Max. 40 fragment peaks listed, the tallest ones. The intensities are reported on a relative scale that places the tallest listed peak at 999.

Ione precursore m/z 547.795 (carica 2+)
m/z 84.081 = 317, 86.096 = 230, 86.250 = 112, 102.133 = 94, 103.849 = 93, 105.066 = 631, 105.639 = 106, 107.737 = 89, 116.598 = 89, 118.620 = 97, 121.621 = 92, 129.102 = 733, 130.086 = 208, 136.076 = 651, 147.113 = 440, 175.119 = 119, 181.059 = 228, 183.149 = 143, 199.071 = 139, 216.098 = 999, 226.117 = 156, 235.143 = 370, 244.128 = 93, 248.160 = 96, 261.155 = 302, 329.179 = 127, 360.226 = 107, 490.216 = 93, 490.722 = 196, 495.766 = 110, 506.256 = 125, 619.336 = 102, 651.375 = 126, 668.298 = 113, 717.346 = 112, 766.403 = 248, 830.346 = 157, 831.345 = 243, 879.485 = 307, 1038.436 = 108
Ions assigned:
- 147.11: y1+
- 261.16: y2+
- 360.23: y3+
- 651.38: y5+
- 766.40: y6+
- 879.49: y7+
- 216.10: b2+
- 329.18: b3+
- 129.10: y1-H2O+
- 130.09: y1-NH3+
- 244.13: y2-NH3+
- 506.26: y4-NH3+
- 495.77: y8-NH3++
- 199.07: b2-NH3+
- 717.35: b6-H2O+
- 84.08: imm. K-NH3
- 86.10: imm. L/I
- 136.08: imm. Y
Candidate peptides:
- SQLDKYVNK (confidence 0.99)
Modifications: none | Chemical formula: C48H79N13O16 | Matched intensity: 60% | Bonds covered: 6 of 8 | Organism: Aspergillus brasiliensis | Observed mass: 1093.575 Da

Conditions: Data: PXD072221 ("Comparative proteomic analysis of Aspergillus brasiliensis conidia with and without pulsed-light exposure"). Origin (species): Aspergillus brasiliensis CBS 101740. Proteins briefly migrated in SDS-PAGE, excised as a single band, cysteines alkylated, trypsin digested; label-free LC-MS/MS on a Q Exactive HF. Recorded for this sample: strain: CBS 101740; material: conidia; treatment: pulsed light; dose: 1.24 J/cm2. The digesting enzyme was trypsin. The spectra were recorded on Q Exactive HF.